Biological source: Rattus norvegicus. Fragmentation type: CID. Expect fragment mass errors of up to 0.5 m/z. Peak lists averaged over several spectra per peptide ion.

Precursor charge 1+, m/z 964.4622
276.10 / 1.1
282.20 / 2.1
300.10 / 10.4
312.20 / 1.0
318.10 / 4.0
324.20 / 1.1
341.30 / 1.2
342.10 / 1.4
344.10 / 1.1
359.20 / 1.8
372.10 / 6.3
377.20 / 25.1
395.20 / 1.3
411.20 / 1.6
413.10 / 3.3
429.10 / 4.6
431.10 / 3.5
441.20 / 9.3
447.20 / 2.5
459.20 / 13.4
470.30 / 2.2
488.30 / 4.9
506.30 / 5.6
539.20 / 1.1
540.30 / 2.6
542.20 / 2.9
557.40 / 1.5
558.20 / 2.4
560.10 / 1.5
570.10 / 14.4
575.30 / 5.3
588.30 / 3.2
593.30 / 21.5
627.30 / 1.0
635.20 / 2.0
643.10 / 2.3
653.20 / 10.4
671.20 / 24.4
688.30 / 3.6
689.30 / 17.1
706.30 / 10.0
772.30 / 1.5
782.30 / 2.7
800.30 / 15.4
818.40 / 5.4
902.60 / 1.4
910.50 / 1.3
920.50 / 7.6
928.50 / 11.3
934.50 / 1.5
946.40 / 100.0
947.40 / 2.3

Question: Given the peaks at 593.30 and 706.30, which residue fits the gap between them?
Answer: Spacing 113.00 -> leucine or isoleucine (L/I), residue mass 113.08.

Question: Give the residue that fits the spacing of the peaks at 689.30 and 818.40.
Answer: The gap equals 129.10 and corresponds to glutamate (E), which has a residue mass of 129.04.

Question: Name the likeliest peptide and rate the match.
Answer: Q[-17.0265]FLSETEK
How sure: 0.99

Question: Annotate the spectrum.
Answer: y3 = 377.20, b4-H2O = 441.20, b4 = 459.20, b5 = 588.30, y5 = 593.30, b6-H2O = 671.20, b6 = 689.30, y6 = 706.30, b7-H2O = 800.30, b7 = 818.40, p-H2O = 946.40

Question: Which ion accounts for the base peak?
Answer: m/z 946.40: p-H2O, the whole peptide after loss of water.

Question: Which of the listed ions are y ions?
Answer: y3, y5 and y6.

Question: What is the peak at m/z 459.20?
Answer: For m/z 459.20, the assignment is b4: the first 4 residues (QFLS), charge 1+.

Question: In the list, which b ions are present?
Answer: b4, b5, b6 and b7.